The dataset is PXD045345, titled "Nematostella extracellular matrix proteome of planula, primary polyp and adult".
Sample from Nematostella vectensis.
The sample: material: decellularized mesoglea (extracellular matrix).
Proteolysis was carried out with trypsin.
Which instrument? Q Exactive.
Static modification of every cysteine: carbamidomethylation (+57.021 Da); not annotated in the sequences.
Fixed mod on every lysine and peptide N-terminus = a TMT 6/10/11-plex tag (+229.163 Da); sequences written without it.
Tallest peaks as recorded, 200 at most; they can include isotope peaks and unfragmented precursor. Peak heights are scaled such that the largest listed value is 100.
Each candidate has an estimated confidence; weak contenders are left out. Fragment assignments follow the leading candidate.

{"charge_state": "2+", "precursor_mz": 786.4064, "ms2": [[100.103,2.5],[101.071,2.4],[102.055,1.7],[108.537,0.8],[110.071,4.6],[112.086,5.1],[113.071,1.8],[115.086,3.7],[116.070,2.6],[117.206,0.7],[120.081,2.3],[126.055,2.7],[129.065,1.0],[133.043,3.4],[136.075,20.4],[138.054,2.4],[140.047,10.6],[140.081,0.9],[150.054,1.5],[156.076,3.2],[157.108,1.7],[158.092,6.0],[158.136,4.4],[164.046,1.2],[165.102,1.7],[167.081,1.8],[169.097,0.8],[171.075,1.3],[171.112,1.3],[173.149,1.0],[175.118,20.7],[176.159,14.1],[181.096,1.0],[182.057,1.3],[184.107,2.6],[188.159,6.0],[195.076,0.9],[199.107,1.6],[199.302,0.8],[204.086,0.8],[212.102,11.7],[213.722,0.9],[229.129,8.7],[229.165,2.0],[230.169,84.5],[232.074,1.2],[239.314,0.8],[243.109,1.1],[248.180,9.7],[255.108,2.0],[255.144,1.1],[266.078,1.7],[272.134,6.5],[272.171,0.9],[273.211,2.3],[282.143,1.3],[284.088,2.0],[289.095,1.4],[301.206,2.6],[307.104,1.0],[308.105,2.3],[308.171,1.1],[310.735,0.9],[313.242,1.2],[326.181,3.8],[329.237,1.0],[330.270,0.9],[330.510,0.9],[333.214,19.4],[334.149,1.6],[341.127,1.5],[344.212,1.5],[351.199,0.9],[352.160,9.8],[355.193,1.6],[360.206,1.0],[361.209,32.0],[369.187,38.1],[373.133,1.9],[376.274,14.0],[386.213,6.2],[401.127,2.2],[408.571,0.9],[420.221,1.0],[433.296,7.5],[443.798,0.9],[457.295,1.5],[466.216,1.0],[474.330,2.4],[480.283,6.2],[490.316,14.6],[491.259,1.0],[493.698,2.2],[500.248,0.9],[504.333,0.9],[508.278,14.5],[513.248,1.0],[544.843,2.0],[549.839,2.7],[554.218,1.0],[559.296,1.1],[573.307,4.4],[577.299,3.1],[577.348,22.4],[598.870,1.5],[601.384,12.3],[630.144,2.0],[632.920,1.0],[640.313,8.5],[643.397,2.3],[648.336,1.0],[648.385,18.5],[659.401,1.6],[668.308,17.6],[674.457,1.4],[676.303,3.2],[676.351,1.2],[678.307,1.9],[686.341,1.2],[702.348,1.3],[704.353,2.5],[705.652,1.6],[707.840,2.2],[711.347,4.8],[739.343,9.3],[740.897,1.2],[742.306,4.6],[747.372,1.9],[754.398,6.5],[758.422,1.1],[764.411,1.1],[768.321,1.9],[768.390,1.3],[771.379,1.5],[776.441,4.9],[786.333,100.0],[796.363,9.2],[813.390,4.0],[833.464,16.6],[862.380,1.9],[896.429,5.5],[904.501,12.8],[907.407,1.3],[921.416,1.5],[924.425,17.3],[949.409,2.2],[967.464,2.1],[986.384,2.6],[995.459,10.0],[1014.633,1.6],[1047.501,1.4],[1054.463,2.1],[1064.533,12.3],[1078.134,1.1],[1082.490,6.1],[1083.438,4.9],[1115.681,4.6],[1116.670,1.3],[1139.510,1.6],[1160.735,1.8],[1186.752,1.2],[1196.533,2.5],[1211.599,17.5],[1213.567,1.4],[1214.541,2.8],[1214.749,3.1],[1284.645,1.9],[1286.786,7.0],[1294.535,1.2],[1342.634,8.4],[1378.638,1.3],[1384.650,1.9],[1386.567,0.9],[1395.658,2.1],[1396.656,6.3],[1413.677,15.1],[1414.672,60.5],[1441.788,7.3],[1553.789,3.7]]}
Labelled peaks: {"376.27": "y1+ +K", "433.30": "y2+ +G", "490.32": "y3+ +G", "577.35": "y4+ +S", "648.39": "y5+ +A", "776.44": "y6+ +Q", "833.46": "y7+ +G", "904.50": "y8+ +A", "1064.53": "y9+ +C", "1211.60": "y10+ +F", "361.21": "b1+ +M", "508.28": "b2+ +F", "668.31": "b3+ +C", "739.34": "b4+ +A", "796.36": "b5+ +G", "924.43": "b6+ +Q", "995.46": "b7+ +A", "1082.49": "b8+ +S", "1139.51": "b9+ +G", "1196.53": "b10+ +G", "1047.50": "y9-NH3+", "333.21": "a1+", "480.28": "a2+", "640.31": "a3+", "711.35": "a4+", "896.43": "a6+", "967.46": "a7+", "289.10": "int. CAG", "101.07": "imm. Q", "120.08": "imm. F", "133.04": "imm. C(cam)", "230.17": "intact tag"}
Interpretation: MFCAGQASGGK
Chance of being right: 0.99
Explained intensity: 39%; Neutral mass: 1570.798 Da